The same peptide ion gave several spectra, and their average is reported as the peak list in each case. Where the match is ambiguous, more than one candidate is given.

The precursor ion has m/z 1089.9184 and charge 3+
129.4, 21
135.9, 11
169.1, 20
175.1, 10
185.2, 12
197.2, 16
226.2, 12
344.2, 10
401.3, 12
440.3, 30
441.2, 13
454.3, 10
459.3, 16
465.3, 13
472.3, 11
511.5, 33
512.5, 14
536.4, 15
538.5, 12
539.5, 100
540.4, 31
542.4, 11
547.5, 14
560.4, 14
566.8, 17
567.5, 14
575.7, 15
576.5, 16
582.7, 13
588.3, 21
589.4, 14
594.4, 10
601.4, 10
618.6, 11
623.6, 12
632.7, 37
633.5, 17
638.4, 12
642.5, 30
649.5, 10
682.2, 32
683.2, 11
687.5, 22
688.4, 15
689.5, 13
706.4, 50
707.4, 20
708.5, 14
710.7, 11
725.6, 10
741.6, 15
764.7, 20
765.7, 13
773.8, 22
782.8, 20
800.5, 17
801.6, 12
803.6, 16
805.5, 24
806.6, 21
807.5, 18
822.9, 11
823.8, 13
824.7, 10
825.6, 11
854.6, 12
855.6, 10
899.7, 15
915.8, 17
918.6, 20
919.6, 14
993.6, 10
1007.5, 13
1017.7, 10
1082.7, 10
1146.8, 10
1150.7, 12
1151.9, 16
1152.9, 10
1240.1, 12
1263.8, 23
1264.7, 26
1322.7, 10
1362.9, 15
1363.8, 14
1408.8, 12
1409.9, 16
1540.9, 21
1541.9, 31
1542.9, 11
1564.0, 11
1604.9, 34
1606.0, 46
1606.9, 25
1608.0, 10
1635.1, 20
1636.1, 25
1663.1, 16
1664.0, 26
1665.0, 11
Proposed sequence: RLAVVPQ[+0.9840]GGNTGLVGGSVPVFDEVIVGLAGM[+15.9949]NK
Probability correct: 0.50
Alternatives: RLAVVPQGGN[+0.9840]TGLVGGSVPVFDEVIVGLAGM[+15.9949]NK (0.45)
Fragment annotation, taking the likeliest candidate:
| m/z | ion |
|---|---|
| 135.9 | b2^2 |
| 440.3 | b4 or b9^2 |
| 465.3 | y4 |
| 511.5 | a5 |
| 536.4 | y5 |
| 539.5 | b5 |
| 540.4 | b5 M+1 |
| 576.5 | b12^2 |
| 649.5 | y6 |
| 706.4 | y7 |
| 707.4 | y7 M+1 |
| 805.5 | y8 |
| 918.6 | y9 |
| 919.6 | y9 M+1 |
| 993.6 | b10 |
| 1017.7 | y10 |
| 1146.8 | y11 |
| 1264.7 | b13 |
| 1408.8 | y13 |
| 1604.9 | y15 |
| 1664.0 | b18 |
| 1665.0 | b18 M+1 |

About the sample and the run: The sample under study is from Zea mays. Fragmentation = HCD. Fragments were measured at unit resolution, so match them within 0.5 m/z.